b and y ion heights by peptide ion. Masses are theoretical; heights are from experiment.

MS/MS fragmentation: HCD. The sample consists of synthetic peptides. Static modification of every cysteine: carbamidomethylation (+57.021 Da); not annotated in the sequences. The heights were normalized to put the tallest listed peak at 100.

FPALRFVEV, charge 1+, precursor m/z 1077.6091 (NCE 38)
productMz:316.166 | I:100 | ann:b3
productMz:245.128 | I:80 | ann:b2
productMz:585.351 | I:62 | ann:b5
productMz:960.530 | I:35 | ann:b8
productMz:429.250 | I:27 | ann:b4
productMz:831.488 | I:20 | ann:b7
productMz:930.541 | I:15 | ann:y8
productMz:649.367 | I:12 | ann:y5
productMz:732.419 | I:12 | ann:b6
productMz:762.451 | I:8 | ann:y6

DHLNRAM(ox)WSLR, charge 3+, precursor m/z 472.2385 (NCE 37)
productMz:253.093 | I:100 | ann:b2
productMz:175.119 | I:42 | ann:y1
productMz:561.314 | I:23 | ann:y4
productMz:581.811 | I:23 | ann:y9(2+)
productMz:375.235 | I:20 | ann:y3
productMz:525.269 | I:14 | ann:y8(2+)
productMz:366.177 | I:9 | ann:b3
productMz:288.203 | I:8 | ann:y2
productMz:318.664 | I:5 | ann:b5(2+)
productMz:354.183 | I:3 | ann:b6(2+)
productMz:708.350 | I:3 | ann:y5
productMz:779.387 | I:3 | ann:y6
productMz:480.220 | I:2 | ann:b4

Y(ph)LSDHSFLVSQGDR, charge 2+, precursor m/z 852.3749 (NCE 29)
productMz:562.258 | I:100 | ann:y5
productMz:1008.511 | I:100 | ann:y9
productMz:674.318 | I:86 | ann:y12(2+)
productMz:1142.492 | I:63 | ann:b9
productMz:573.289 | I:60 | ann:y10(2+)
productMz:661.326 | I:57 | ann:y6
productMz:921.479 | I:53 | ann:y8
productMz:696.239 | I:47 | ann:b5
productMz:774.410 | I:46 | ann:y7
productMz:1043.423 | I:42 | ann:b8
productMz:175.119 | I:41 | ann:y1
productMz:630.802 | I:33 | ann:y11(2+)
productMz:730.860 | I:24 | ann:y13(2+)
productMz:783.271 | I:24 | ann:b6
productMz:1145.570 | I:24 | ann:y10
productMz:930.339 | I:21 | ann:b7
productMz:1347.629 | I:17 | ann:y12
productMz:347.167 | I:16 | ann:y3
productMz:357.121 | I:15 | ann:b2
productMz:475.226 | I:14 | ann:y4
productMz:1529.631 | I:14 | ann:b13
productMz:1260.597 | I:12 | ann:y11

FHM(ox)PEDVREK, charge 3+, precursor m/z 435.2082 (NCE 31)
productMz:266.166 | I:100 | ann:y4(2+)
productMz:285.135 | I:60 | ann:b2
productMz:436.727 | I:40 | ann:y7(2+)
productMz:646.352 | I:28 | ann:y5
productMz:432.170 | I:25 | ann:b3
productMz:531.325 | I:23 | ann:y4
productMz:872.447 | I:19 | ann:y7
productMz:510.245 | I:16 | ann:y8(2+)
productMz:775.394 | I:12 | ann:y6
productMz:432.257 | I:11 | ann:y3
productMz:578.774 | I:9 | ann:y9(2+)
productMz:147.113 | I:7 | ann:y1
productMz:323.680 | I:5 | ann:y5(2+)
productMz:773.292 | I:5 | ann:b6
productMz:514.735 | I:4 | ann:b8(2+)
productMz:216.589 | I:1 | ann:b3(2+)
productMz:276.155 | I:1 | ann:y2

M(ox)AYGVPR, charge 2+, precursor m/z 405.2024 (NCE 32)
productMz:428.262 | I:100 | ann:y4
productMz:591.325 | I:92 | ann:y5
productMz:272.172 | I:43 | ann:y2
productMz:662.362 | I:31 | ann:y6
productMz:219.080 | I:22 | ann:b2
productMz:175.119 | I:14 | ann:y1
productMz:382.143 | I:8 | ann:b3
productMz:371.240 | I:7 | ann:y3
productMz:296.166 | I:2 | ann:y5(2+)

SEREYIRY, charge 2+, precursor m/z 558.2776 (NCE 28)
productMz:467.741 | I:100 | ann:b7(2+)
productMz:182.081 | I:99 | ann:y1
productMz:450.240 | I:94 | ann:y6(2+)
productMz:778.373 | I:43 | ann:b6
productMz:743.372 | I:34 | ann:y5
productMz:614.330 | I:29 | ann:y4
productMz:665.289 | I:29 | ann:b5
productMz:217.082 | I:20 | ann:b2
productMz:373.183 | I:18 | ann:b3
productMz:502.226 | I:17 | ann:b4
productMz:338.182 | I:16 | ann:y2
productMz:451.266 | I:13 | ann:y3

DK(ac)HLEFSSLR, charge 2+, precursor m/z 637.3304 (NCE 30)
productMz:494.764 | I:100 | ann:y8(2+)
productMz:851.462 | I:68 | ann:y7
productMz:738.378 | I:57 | ann:y6
productMz:423.199 | I:43 | ann:b3
productMz:579.817 | I:41 | ann:y9(2+)
productMz:988.521 | I:39 | ann:y8
productMz:609.336 | I:30 | ann:y5
productMz:536.283 | I:13 | ann:b4
productMz:665.325 | I:13 | ann:b5
productMz:286.140 | I:12 | ann:b2
productMz:175.119 | I:11 | ann:y1
productMz:462.267 | I:11 | ann:y4
productMz:375.235 | I:4 | ann:y3
productMz:812.394 | I:4 | ann:b6
productMz:288.203 | I:3 | ann:y2

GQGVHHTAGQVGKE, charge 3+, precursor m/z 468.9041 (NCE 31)
productMz:610.313 | I:100 | ann:y12(2+)
productMz:186.087 | I:50 | ann:b2
productMz:532.268 | I:40 | ann:y10(2+)
productMz:333.177 | I:31 | ann:y3
productMz:617.325 | I:26 | ann:y6
productMz:148.060 | I:23 | ann:y1
productMz:789.410 | I:21 | ann:y8
productMz:276.155 | I:19 | ann:y2
productMz:487.234 | I:19 | ann:b10(2+)
productMz:926.469 | I:19 | ann:y9
productMz:432.245 | I:18 | ann:y4
productMz:688.362 | I:15 | ann:y7
productMz:243.109 | I:13 | ann:b3
productMz:463.738 | I:13 | ann:y9(2+)
productMz:788.380 | I:13 | ann:b8
productMz:394.694 | I:10 | ann:b8(2+)
productMz:479.236 | I:8 | ann:b5
productMz:423.204 | I:7 | ann:b9(2+)
productMz:616.295 | I:7 | ann:b6
productMz:565.279 | I:5 | ann:b12(2+)
productMz:581.802 | I:5 | ann:y11(2+)
productMz:973.460 | I:5 | ann:b10
productMz:359.175 | I:4 | ann:b7(2+)
productMz:560.304 | I:4 | ann:y5
productMz:308.651 | I:3 | ann:b6(2+)
productMz:845.401 | I:2 | ann:b9